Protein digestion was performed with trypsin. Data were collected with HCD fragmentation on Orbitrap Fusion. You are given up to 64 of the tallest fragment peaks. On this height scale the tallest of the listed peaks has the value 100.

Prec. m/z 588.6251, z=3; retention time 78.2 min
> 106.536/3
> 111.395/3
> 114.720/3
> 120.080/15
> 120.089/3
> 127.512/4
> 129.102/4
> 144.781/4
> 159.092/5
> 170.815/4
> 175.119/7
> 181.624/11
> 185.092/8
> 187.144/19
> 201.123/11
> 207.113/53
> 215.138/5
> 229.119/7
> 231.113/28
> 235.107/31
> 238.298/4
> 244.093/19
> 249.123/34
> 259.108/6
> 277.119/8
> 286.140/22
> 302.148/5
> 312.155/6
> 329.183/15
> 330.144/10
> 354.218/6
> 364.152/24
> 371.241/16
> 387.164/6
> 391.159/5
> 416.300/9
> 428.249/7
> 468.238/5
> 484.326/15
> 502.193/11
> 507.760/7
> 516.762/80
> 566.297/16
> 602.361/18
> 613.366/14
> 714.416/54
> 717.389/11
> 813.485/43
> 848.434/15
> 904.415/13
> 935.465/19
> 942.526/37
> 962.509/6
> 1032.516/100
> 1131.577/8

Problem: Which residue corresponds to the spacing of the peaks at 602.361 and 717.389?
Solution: The peaks are 115.028 apart, matching aspartate (D) with residue mass 115.027.

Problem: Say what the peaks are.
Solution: 416.300 = y3 +IRK | 602.361 = y5 +GE | 717.389 = y6 +D | 848.434 = y7 +M | 935.465 = y8 +S | 468.238 = y8(2+) | 1032.516 = y9 +P | 516.762 = y9(2+) | 1131.577 = y10 +V | 566.297 = y10(2+) | 277.119 = b2 +EF | 129.102 = y1-H2O | 507.760 = y9-H2O(2+) | 259.108 = b2-H2O | 330.144 = b3-H2O | 387.164 = b4-H2O | 502.193 = b5-H2O | 249.123 = a2 | 185.092 = int PS | 201.123 = int DI-CO | 229.119 = int DI | 244.093 = int AGD | 286.140 = int GDI | 120.080 = imm(F)

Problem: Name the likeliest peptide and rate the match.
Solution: EFAGDIVPSMDGEIRK (99%)

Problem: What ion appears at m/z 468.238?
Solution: For m/z 468.238, the assignment is y8(2+): the last 8 residues (SMDGEIRK), charge 2+.